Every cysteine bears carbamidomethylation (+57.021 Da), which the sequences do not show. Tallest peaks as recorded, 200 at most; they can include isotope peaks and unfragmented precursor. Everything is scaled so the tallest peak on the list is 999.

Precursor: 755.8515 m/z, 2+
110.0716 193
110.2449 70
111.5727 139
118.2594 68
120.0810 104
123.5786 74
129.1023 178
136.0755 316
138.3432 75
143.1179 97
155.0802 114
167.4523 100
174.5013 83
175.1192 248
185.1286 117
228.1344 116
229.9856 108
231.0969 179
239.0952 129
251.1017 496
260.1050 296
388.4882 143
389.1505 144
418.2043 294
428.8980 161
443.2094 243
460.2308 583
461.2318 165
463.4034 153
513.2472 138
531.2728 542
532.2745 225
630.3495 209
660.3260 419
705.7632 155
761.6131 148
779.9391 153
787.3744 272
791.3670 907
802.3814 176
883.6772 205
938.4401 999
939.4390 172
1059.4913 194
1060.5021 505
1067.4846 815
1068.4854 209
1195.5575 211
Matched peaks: 175.1192 y1 | 418.2043 y3 | 660.3260 y5 | 791.3670 y6 | 938.4401 y7 | 1067.4846 y8 | 185.1286 b2 | 389.1505 int MQE | 120.0810 imm(F) | 939.4390 y7 M+1 | 1068.4854 y8 M+1
Suggested sequence: LAMQEFMEINER (prob. 99%)
Mods: none
Elemental formula: C64H103N17O21S2
Matched intensity: 37%
Backbone bonds with an ion: 7 of 11
Species: Homo sapiens
Neutral mass: 1509.688 Da
Stretches of unproven order: L1-A2, M3-Q4, E8-I9, N10-E11

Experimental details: The sample was prepared from Homo sapiens. The protein sample was treated with trypsin for digestion. Ion dissociation was performed by HCD.